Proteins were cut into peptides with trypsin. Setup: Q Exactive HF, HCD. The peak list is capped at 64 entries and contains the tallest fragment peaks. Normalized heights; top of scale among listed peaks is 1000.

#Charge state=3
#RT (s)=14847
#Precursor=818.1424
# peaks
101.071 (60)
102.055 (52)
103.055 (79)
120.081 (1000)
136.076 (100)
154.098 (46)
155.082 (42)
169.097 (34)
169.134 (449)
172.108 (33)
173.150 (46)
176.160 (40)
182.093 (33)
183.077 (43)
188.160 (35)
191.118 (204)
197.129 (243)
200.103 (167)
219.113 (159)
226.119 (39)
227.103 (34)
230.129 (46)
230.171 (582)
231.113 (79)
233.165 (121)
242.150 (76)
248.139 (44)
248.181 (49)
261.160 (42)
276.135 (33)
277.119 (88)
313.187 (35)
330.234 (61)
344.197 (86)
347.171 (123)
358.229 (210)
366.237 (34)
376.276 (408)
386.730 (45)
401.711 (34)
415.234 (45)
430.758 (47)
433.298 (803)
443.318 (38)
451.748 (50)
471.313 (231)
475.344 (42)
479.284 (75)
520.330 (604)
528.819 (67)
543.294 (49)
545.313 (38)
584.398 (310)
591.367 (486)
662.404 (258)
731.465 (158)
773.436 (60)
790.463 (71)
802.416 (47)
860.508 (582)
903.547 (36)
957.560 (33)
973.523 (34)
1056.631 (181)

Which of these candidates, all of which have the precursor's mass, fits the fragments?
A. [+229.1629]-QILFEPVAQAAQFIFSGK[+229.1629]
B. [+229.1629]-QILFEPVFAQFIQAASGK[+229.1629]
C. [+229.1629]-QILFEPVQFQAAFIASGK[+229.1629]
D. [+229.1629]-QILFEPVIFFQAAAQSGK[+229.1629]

Option B, [+229.1629]-QILFEPVFAQFIQAASGK[+229.1629]. b and y ions matched: 10 for A, 14 for B, 11 for C and 11 for D.

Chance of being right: 0.99
Assignments:
| m/z | ion |
|---|---|
| 101.07 | imm(Q) |
| 102.06 | imm(E) |
| 120.08 | imm(F) |
| 169.13 | PV-CO internal |
| 172.11 | AQ-CO internal |
| 191.12 | FA-CO internal |
| 197.13 | PV internal |
| 200.10 | AQ internal |
| 219.11 | FA internal |
| 227.10 | EP internal |
| 230.17 | intact tag |
| 233.17 | LF-CO internal |
| 242.15 | IQ internal |
| 248.14 | QF-CO internal |
| 261.16 | LF internal |
| 276.14 | QF internal |
| 277.12 | FE internal |
| 313.19 | IQA internal |
| 330.23 | a1 |
| 344.20 | PVF internal |
| 347.17 | FAQ internal |
| 358.23 | b1 |
| 376.28 | y1 |
| 386.73 | y6-H2O++ |
| 415.23 | PVFA internal |
| 433.30 | y2 |
| 443.32 | a2 |
| 471.31 | b2 |
| 520.33 | y3 |
| 543.29 | PVFAQ internal |
| 584.40 | b3 |
| 591.37 | y4 |
| 662.40 | y5 |
| 731.47 | b4 |
| 773.44 | y6-NH3 |
| 790.46 | y6 |
| 860.51 | b5 |
| 903.55 | y7 |
| 957.56 | b6 |
| 1056.63 | b7 |